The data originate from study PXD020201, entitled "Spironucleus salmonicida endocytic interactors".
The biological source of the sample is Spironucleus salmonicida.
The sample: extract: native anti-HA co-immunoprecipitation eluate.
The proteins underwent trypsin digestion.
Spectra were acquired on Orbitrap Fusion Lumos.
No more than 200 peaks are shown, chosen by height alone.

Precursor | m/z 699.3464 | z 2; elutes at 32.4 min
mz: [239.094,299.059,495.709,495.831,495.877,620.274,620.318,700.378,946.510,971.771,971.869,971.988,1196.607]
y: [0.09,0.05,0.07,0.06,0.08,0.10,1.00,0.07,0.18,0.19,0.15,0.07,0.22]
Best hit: NSSYFVEWIPR [60%]
Fragment ions:
- y9, 1196.607
- y7, 946.510